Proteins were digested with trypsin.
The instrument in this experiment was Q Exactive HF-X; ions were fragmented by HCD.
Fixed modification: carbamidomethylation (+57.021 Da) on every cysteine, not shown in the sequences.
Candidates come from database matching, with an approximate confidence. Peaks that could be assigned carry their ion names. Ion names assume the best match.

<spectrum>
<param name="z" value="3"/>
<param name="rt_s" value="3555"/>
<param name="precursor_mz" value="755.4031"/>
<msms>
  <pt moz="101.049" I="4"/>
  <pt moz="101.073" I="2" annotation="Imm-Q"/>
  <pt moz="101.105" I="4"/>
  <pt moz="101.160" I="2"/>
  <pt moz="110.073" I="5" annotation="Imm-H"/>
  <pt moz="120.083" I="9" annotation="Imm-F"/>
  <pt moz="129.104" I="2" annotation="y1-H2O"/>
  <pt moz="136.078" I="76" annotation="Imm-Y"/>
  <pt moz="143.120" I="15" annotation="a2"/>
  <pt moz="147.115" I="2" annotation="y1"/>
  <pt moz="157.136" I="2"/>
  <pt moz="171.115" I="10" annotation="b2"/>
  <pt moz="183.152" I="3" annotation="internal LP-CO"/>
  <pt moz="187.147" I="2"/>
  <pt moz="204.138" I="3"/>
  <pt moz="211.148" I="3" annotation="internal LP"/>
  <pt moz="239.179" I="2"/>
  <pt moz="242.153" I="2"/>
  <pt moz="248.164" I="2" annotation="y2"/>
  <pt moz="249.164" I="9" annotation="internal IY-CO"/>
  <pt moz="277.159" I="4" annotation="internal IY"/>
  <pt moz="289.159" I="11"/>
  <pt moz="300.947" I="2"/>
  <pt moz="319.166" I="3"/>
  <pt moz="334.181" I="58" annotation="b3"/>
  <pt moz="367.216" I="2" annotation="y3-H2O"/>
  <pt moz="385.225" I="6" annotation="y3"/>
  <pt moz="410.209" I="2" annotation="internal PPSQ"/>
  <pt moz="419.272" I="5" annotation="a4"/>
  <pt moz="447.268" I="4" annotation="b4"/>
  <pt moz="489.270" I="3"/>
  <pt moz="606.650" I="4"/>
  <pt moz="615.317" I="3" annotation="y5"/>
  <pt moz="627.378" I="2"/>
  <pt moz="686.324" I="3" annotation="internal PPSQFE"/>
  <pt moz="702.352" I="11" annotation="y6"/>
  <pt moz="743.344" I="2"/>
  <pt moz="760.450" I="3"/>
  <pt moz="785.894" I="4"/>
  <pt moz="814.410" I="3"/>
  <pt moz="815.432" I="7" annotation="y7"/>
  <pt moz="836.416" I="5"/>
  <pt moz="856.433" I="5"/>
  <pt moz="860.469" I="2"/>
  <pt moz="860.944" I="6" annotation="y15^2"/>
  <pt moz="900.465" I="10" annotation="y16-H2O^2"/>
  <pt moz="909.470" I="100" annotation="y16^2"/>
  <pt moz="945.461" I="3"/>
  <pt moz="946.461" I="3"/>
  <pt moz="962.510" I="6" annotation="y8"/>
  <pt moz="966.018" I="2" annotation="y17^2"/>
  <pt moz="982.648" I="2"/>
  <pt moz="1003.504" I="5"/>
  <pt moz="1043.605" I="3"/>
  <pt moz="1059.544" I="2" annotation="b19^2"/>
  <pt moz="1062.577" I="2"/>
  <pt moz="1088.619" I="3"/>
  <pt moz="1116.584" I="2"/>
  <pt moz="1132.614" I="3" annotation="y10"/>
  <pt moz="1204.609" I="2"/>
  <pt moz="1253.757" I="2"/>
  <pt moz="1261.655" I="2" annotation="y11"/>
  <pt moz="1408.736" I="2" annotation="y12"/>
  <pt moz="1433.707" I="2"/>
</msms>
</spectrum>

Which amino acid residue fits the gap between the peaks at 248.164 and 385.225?
The gap amounts to 137.061; the matching residue is histidine (H) at residue mass 137.059.

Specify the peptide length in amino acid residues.
Residues: 20.

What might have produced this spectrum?
GIYLPPSQFEGLFISTEHTK
Estimated confidence: secure

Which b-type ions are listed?
b2, b3, b4 and b19.

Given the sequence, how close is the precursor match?
Theoretical m/z 755.3914; mass error +15.4 ppm.